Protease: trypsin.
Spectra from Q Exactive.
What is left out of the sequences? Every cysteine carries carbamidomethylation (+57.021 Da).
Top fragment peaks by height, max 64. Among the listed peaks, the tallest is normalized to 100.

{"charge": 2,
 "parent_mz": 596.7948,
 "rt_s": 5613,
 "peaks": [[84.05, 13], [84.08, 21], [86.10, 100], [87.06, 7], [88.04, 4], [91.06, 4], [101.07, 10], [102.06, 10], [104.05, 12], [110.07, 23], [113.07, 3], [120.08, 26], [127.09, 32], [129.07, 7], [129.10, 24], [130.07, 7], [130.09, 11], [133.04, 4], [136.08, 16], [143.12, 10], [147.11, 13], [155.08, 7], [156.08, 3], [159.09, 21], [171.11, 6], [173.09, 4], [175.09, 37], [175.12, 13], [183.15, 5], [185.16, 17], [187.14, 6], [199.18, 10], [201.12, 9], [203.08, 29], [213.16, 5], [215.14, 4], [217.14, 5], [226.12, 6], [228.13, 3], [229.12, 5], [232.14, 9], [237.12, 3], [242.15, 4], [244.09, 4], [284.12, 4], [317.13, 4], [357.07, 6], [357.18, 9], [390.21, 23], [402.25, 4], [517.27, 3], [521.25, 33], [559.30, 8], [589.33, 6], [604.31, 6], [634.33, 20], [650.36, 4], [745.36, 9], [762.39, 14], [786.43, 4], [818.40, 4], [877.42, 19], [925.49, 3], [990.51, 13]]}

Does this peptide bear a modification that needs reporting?
None.

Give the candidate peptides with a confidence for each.
AMLDQLMGTGR (confidence 0.99)

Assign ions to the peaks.
175.12  y1
232.14  y2
390.21  y4
521.25  y5
634.33  y6
762.39  y7
877.42  y8
990.51  y9
203.08  b2
745.36  y7-NH3
175.09  a2
201.12  int LD-CO
229.12  int LD
242.15  int QL
244.09  int DQ
357.18  int LDQ
84.05  imm(Q-NH3)
86.10  imm(L/I)
88.04  imm(D)
101.07  imm(Q)
104.05  imm(M)

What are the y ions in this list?
y1, y2, y4, y5, y6, y7, y8 and y9.

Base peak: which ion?
The annotation at m/z 86.10 is imm(L/I), which stands for the immonium ion of leucine or isoleucine.

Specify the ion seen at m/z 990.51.
m/z 990.51, ion y9, the last 9 residues (LDQLMGTGR), charge 1+.

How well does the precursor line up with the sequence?
The deviation from the calculated m/z of 596.7943 is +0.9 ppm.